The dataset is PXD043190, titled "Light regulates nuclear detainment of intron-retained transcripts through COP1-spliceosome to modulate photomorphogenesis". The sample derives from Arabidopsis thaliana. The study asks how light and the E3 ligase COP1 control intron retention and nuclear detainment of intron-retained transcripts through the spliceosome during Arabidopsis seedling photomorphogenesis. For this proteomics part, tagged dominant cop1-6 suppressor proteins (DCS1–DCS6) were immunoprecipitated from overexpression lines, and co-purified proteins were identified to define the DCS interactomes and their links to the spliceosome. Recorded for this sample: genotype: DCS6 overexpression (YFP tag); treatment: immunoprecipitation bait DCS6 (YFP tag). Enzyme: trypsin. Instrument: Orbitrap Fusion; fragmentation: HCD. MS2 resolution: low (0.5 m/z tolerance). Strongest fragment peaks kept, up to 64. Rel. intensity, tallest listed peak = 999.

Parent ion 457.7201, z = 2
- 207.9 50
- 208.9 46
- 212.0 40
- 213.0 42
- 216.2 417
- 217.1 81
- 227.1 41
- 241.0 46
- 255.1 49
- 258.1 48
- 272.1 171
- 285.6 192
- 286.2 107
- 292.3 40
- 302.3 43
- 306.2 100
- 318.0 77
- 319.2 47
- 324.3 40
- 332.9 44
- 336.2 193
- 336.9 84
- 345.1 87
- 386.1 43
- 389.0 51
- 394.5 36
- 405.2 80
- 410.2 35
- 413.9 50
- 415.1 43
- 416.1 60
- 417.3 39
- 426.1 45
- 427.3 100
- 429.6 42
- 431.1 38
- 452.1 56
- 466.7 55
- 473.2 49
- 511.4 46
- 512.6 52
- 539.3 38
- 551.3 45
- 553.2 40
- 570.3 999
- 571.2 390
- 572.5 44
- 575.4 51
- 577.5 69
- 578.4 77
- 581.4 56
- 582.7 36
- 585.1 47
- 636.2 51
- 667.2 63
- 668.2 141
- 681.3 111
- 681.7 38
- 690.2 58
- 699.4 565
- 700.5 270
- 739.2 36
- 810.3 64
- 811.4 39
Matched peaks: y2 +PR at 272.1, y4 +SN at 473.2, y5 +P at 570.3, y5^2+ at 285.6, y6 +E at 699.4, b2 +SQ at 216.2, b3 +E at 345.1, y2-NH3 at 255.1, y6-H2O at 681.3, y7-H2O^2+ at 405.2, y5 isotope at 571.2, y6 isotope at 700.5
First choice: SQEPSNPR - 99%
Molecular formula: C36H59N13O15; Mass error: +0.3 ppm; Matched intensity: 53%; Bonds covered: 4 of 7; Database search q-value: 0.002; Observed mass: 913.426 Da; Specificity: one end was not made by the enzyme